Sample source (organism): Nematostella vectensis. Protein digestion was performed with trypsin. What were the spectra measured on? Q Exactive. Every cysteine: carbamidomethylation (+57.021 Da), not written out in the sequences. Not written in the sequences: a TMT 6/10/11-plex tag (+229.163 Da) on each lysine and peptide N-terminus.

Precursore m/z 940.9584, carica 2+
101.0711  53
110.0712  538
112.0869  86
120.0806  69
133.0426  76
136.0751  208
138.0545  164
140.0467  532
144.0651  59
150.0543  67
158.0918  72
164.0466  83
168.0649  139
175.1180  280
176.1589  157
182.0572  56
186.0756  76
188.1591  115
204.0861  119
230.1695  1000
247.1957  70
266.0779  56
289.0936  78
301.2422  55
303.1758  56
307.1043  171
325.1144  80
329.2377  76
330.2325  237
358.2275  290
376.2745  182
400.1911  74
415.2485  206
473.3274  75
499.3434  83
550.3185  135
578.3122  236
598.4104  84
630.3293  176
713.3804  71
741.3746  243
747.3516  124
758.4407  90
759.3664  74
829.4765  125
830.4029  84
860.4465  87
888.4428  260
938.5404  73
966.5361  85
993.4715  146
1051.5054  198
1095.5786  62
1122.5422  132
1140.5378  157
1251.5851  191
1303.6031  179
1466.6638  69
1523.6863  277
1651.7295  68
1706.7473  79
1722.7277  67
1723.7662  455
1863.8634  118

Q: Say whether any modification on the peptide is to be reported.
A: No modification to report.

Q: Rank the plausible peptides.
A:
#1 QGYYFYAEVNNQR, probability 99%

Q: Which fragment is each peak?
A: 175.12 -> y1 +R; 303.18 -> y2 +Q; 630.33 -> y5 +VNN; 759.37 -> y6 +E; 830.40 -> y7 +A; 993.47 -> y8 +Y; 1140.54 -> y9 +F; 1303.60 -> y10 +Y; 1466.66 -> y11 +Y; 1523.69 -> y12 +G; 358.23 -> b1 +Q; 415.25 -> b2 +G; 578.31 -> b3 +Y; 741.37 -> b4 +Y; 888.44 -> b5 +F; 1051.51 -> b6 +Y; 1122.54 -> b7 +A; 1251.59 -> b8 +E; 158.09 -> y1-NH3; 400.19 -> y3-NH3; 330.23 -> a1; 550.32 -> a3; 713.38 -> a4; 860.45 -> a5; 101.07 -> imm Q; 112.09 -> imm R-NH3; 120.08 -> imm F; 136.08 -> imm Y; 230.17 -> tag ion

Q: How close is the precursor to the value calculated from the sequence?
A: A theoretical m/z of 940.9601 puts the error at -1.8 ppm.

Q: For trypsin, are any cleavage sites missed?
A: No missed sites.